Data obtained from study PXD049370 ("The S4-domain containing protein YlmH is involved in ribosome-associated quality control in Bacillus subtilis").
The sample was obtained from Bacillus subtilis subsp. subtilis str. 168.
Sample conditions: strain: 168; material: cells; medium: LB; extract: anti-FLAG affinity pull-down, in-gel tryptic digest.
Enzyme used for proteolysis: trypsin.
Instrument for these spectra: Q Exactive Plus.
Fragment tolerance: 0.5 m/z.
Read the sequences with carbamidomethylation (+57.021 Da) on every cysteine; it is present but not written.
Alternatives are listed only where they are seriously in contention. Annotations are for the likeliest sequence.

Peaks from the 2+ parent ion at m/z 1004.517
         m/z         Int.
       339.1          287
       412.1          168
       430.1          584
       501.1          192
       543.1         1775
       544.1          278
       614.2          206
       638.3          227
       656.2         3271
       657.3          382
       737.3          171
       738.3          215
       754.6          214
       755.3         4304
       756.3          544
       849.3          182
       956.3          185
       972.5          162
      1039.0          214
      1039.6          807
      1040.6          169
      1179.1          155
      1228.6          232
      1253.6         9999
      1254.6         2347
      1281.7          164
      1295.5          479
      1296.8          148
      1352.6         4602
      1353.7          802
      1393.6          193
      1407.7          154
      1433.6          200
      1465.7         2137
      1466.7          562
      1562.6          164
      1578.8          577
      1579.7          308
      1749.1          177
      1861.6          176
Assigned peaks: 1253.6 (y10), 1352.6 (y11), 1465.7 (y12), 1578.8 (y13), 430.1 (b3), 543.1 (b4), 656.2 (b5), 755.3 (b6), 1433.6 (b12), 1562.6 (b13), 412.1 (b3-H2O), 638.3 (b5-H2O), 738.3 (b6-NH3), 544.1 (b4 isotope), 657.3 (b5 isotope), 756.3 (b6 isotope), 1254.6 (y10 isotope), 1353.7 (y11 isotope), 1466.7 (y12 isotope), 1579.7 (y13 isotope)
Leading candidate: [Acetyl]-NCLLLVPSEFAFEWIK
Conf.: 85%
Also possible: none
Modifications: acetylation on the N-terminus
Elemental formula: C96H142N20O25S
Explained intensity: 88%
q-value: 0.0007
Order taken from the database: N1-L3, P7-F12, W14-K16